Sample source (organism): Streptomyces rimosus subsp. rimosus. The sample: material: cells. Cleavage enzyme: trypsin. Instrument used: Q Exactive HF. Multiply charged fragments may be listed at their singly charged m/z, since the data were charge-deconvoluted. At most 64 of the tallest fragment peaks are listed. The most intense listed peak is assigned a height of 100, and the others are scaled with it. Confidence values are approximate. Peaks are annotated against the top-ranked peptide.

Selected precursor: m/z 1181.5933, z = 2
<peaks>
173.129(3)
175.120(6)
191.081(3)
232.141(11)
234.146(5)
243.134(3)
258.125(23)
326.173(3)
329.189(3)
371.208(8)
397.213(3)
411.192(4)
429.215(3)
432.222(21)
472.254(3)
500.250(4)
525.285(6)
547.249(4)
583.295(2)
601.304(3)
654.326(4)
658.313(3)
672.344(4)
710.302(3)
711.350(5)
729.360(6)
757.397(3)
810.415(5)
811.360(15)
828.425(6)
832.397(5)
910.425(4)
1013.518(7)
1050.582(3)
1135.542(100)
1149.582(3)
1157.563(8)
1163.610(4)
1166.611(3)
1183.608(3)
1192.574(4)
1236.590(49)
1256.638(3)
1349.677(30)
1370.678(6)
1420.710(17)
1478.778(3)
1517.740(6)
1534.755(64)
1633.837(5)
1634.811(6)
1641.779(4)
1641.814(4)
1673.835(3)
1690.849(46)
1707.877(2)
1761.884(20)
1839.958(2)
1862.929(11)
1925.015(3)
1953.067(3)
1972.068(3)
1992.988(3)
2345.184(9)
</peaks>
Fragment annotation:
175.120: y1 +R
232.141: y2 +G
432.222: y4 +AE
547.249: y5 +D
811.360: y7 +TY
910.425: y8 +V
1135.542: y10 +PQ
1236.590: y11 +T
1349.677: y12 +L
1420.710: y13 +A
1534.755: y14 +N
1633.837: y15 +V
1690.849: y16 +G
1761.884: y17 +A
1862.929: y18 +T
258.125: b2 +AW
371.208: b3 +L
500.250: b4 +E
601.304: b5 +T
672.344: b6 +A
729.360: b7 +G
828.425: b8 +V
1013.518: b10 +NA
1517.740: y14-17
1673.835: y16-17
583.295: b5-18
654.326: b6-18
711.350: b7-18
810.415: b8-18
472.254: a4
243.134: internal-LE
429.215: internal-WLE
Candidate sequences:
1. AWLETAGVNALTPQVTYDAEGR (probable, 90%)
Modified residues: none | Precursor error: +5.1 ppm | Matched intensity: 81% | Bonds covered: 17 of 21 | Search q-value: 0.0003